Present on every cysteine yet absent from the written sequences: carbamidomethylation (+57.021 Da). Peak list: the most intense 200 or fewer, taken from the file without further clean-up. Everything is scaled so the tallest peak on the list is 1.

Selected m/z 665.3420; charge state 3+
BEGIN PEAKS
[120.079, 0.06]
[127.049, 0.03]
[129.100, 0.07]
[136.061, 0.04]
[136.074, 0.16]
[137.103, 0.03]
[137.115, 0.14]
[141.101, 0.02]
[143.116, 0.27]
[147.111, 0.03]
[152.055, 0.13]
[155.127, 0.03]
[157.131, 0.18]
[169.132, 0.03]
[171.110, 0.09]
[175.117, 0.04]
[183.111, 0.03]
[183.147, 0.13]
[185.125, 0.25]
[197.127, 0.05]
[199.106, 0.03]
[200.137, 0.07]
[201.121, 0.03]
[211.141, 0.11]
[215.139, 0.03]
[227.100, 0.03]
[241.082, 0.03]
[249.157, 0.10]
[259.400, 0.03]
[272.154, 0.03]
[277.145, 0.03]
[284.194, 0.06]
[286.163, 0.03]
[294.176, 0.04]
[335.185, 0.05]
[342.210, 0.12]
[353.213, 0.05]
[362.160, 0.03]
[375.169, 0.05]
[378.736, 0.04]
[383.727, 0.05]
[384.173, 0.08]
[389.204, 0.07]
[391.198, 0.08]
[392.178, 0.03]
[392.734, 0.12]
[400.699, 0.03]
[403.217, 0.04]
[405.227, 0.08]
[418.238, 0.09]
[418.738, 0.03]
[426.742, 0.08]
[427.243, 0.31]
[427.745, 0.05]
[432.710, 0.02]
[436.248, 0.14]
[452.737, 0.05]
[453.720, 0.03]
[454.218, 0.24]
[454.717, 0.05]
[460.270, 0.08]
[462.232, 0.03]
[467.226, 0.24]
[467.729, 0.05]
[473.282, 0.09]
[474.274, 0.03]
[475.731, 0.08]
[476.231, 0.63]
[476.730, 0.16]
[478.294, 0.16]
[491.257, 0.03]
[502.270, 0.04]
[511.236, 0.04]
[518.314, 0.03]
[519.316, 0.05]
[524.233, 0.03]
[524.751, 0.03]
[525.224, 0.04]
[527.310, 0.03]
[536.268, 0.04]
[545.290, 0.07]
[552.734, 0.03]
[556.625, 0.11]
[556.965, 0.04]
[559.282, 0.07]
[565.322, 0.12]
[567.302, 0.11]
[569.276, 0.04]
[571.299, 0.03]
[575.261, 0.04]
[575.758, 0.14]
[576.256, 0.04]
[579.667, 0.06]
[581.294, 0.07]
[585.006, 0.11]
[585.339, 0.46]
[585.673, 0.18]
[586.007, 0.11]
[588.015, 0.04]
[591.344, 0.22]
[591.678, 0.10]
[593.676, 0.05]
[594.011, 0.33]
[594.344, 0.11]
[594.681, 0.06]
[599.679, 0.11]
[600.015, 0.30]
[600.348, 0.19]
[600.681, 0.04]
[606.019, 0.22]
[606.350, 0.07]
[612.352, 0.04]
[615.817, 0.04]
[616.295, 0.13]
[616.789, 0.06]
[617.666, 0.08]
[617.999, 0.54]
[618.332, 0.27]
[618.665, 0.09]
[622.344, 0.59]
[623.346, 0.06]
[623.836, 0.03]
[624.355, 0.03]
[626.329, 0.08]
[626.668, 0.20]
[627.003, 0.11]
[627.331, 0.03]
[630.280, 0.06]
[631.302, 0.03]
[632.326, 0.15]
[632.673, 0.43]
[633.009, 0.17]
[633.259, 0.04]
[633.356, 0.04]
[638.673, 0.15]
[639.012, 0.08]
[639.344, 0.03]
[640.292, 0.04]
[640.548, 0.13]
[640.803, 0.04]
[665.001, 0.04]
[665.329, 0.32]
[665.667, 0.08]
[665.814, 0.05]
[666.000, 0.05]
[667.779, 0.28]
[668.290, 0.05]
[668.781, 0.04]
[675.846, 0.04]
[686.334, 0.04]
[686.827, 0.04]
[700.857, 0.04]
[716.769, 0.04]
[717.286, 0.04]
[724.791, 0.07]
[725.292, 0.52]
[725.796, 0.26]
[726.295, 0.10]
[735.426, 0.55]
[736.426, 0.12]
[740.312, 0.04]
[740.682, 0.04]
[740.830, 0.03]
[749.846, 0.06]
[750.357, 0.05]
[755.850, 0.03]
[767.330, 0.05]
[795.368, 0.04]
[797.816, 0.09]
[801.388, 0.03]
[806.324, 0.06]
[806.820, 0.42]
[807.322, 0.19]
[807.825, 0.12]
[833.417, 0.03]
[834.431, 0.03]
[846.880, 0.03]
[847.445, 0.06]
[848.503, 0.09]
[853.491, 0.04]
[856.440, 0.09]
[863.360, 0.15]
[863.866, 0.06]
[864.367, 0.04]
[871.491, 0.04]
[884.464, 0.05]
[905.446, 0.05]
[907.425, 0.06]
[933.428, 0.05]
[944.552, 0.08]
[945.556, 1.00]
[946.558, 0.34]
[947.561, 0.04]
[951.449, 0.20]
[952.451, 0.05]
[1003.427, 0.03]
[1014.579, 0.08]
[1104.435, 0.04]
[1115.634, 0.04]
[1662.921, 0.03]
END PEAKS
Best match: ALPR(+10)R(+10)S(ph)TS(ph)PIIGSPPVR(+10)
P(correct): 95%
Modifications: a heavy SILAC label on R4, a heavy SILAC label on R5, phosphorylation on S6, phosphorylation on S8 and a heavy SILAC label on R17
Chemical formula: C61[13C]18H140N14[15N]12O28P2
Backbone bonds with an ion: 10 of 16
Protein's organism: Homo sapiens
Observed mass: 1993.004 Da
Interpreted peaks:
* 157.131 = a2
* 185.125 = b2
* 284.194 = y2
* 294.176 = internal PPV
* 342.210 = b6-H3PO4++
* 391.198 = b6++
* 392.734 = b7-H3PO4++
* 432.710 = b7-H2O++
* 473.282 = y9++
* 476.231 = b8-H3PO4++
* 476.730 = b8-H3PO4++ isotope
* 478.294 = y4
* 524.751 = b9-H3PO4++
* 525.224 = b8++
* 565.322 = y5
* 581.294 = b10-H3PO4++
* 622.344 = y6
* 623.346 = y6 isotope
* 624.355 = y6 2nd isotope
* 630.280 = b10++
* 632.673 = parent-H3PO4+++
* 633.009 = parent-H3PO4+++ isotope
* 665.329 = parent+++
* 665.667 = parent+++ isotope
* 666.000 = parent+++ 2nd isotope
* 686.827 = b11++
* 735.426 = y7
* 736.426 = y7 isotope
* 749.846 = b13-H2O++
* 750.357 = b13-H2O++ isotope
* 846.880 = b15-H2O++
* 848.503 = y8
* 856.440 = b16-H3PO4++
* 905.446 = b16++
* 945.556 = y9
* 946.558 = y9 isotope
* 947.561 = y9 2nd isotope
* 951.449 = b8-H3PO4
* 952.451 = b8-H3PO4 isotope
* 1014.579 = y10-H3PO4
* 1115.634 = y11-H3PO4

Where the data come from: Organism of origin: Homo sapiens. The mass spectrometer used for acquisition was Orbitrap Fusion.